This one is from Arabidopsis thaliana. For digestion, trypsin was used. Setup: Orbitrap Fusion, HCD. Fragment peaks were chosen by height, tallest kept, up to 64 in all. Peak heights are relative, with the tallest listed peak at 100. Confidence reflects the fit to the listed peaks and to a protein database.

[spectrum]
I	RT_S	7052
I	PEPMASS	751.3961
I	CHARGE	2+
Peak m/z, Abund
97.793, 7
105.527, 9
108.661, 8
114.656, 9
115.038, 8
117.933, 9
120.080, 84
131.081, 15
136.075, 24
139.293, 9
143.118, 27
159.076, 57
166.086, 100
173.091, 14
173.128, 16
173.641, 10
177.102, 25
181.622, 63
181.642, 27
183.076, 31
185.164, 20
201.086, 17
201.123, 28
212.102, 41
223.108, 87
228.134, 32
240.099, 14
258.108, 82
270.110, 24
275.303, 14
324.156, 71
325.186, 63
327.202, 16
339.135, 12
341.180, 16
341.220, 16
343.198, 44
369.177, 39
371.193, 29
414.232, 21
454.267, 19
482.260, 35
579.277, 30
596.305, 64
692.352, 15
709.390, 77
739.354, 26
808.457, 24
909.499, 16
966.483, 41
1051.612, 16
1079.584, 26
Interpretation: EAGIPDGVLNIVTGF
Confidence in the match: confident, 99%
Other contenders: none
Modified residues: none
Chemical formula: C68H108N16O22
Monoisotopic mass: 1500.7824 Da
Backbone bonds with an ion: 9 of 14
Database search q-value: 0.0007
Precursor neutral mass: 1500.778 Da
Specificity: one end was not made by the enzyme
Order not shown by the fragments: E1-A2, P5-V8, L9-N10
Ions assigned: 120.080: F immonium, 166.086: y1, 173.091: a2, 183.076: b2-H2O, 201.086: b2, 223.108: y2, 240.099: b3-H2O, 258.108: b3, 270.110: internal PDG, 324.156: y3, 327.202: internal VLN, 341.220: internal LNI, 343.198: a4, 369.177: internal PDGV, 371.193: b4, 482.260: internal PDGVL, 596.305: internal PDGVLN, 739.354: b8, 966.483: b10, 1079.584: b11